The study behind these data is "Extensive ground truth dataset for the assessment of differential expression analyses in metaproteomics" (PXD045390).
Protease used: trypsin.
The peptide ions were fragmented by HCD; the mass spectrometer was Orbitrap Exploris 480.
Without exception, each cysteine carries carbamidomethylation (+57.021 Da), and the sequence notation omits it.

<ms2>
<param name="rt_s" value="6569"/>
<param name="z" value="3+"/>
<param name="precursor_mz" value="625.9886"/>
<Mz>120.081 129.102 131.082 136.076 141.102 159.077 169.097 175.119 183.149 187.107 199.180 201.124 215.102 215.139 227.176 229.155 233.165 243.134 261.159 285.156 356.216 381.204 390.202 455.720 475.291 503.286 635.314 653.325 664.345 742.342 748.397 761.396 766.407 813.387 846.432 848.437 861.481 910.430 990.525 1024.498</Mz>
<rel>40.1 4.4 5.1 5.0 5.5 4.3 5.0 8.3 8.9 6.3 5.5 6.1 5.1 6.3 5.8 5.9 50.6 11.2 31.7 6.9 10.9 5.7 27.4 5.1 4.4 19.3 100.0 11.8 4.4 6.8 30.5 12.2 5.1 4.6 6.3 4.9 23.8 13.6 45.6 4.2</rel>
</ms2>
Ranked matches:
1) APDAANLIVTPAFSDM(+15.99)VK, 0.90
Modifications: oxidation on M16 | Monoisotopic mass: 1874.9448 Da | Share of listed intensity explained: 48% | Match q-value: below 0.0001 | Observed mass: 1874.944 Da | Order not shown by the fragments: A1-P2, D3-A4, A5-L7, V9-T10, F13-K18
Explained peaks: 120.081 imm F, 129.102 y1-18, 141.102 a2, 169.097 b2, 199.180 int LI-28, 201.124 int VT, 227.176 int LI, 229.155 y2-17, 455.720 y8^2+, 635.314 b7-18, 653.325 b7, 742.342 y6, 748.397 b8-18, 761.396 y14^2+, 766.407 b8, 813.387 y7, 846.432 y8-64, 910.430 y8
Apparently also in the isolation window: FLELLPYAER/2 at m/z 625.84, with 175.119 y1, 261.159 b2, 390.202 b3, 503.286 b4, 861.481 y7, 990.525 y8